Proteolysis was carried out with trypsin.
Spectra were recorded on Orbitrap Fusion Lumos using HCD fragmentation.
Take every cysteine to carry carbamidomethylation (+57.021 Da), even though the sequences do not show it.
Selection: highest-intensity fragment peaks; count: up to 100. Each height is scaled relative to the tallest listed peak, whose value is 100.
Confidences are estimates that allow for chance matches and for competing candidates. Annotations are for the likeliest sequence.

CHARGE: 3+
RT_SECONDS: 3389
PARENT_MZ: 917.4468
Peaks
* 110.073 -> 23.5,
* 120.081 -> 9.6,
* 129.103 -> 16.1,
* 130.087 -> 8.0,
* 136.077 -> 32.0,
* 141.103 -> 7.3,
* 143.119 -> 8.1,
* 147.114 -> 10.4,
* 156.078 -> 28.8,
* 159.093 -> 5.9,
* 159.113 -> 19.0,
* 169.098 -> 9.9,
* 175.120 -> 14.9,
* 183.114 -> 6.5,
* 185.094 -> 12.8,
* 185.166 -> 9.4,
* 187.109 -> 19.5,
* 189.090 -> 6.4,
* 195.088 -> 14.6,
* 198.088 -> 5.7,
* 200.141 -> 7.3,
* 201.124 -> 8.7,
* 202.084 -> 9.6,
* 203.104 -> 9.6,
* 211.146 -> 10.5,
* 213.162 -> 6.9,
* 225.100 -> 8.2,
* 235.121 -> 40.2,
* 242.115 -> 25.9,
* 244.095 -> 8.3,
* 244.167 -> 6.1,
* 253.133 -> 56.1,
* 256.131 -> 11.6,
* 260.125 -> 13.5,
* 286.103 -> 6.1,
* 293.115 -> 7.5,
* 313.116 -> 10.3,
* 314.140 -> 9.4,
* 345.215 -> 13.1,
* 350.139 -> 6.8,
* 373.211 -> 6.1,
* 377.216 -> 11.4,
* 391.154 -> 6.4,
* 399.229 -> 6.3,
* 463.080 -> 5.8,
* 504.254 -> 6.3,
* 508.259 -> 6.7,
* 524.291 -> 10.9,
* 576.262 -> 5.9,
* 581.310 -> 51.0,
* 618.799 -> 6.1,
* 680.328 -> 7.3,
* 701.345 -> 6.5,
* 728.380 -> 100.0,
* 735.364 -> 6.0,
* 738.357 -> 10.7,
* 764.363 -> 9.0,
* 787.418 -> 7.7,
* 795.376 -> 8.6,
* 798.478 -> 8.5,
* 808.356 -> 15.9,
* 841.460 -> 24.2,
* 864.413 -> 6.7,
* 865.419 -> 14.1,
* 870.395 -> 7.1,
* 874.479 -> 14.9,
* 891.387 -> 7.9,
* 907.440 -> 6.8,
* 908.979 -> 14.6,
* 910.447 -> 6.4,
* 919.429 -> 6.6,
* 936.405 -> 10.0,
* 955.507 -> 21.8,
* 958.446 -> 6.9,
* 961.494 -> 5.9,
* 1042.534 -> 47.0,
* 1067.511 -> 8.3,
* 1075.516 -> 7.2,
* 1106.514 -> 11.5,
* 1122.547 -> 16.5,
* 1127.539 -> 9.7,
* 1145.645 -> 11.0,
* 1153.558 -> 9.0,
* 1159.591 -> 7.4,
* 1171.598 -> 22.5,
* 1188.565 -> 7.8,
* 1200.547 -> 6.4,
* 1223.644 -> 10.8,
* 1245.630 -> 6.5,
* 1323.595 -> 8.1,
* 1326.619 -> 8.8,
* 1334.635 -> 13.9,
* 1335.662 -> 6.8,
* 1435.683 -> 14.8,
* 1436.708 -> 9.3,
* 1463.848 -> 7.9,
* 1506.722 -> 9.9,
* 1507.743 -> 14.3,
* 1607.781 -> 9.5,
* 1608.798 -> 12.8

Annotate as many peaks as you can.
110.073 -> immonium H; 120.081 -> immonium F; 136.077 -> immonium Y; 159.113 -> a2; 169.098 -> b2-18; 175.120 -> y1; 183.114 -> internal SL-18; 185.094 -> internal TT-18; 187.109 -> b2; 189.090 -> internal ST; 201.124 -> internal SL; 202.084 -> internal SN; 203.104 -> internal TT; 225.100 -> internal SH; 244.095 -> internal DQ; 256.131 -> b3-18; 293.115 -> internal YE; 377.216 -> y3; 524.291 -> y4; 581.310 -> y5; 728.380 -> y6; 795.376 -> y14-18^2+; 841.460 -> y7; 864.413 -> y15-17^2+; 907.440 -> y16-18^2+; 919.429 -> b9; 955.507 -> y8; 958.446 -> y17-17^2+; 1042.534 -> y9; 1122.547 -> y20-17^2+; 1153.558 -> y10-18; 1171.598 -> y10; 1188.565 -> y21^2+; 1334.635 -> y11; 1435.683 -> y12; 1506.722 -> y13; 1607.781 -> y14; 1608.798 -> y14 isotope

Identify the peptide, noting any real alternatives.
* VSSTDQSLTSHTATYESNIFGFTTR [very strong]

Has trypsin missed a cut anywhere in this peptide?
Zero missed sites.

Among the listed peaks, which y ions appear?
y1, y3, y4, y5, y6, y7, y8, y9, y10, y11, y12, y13, y14 and y21.

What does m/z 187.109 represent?
The ion observed at m/z 187.109 is b2. It represents the first 2 residues (VS), charge 1+.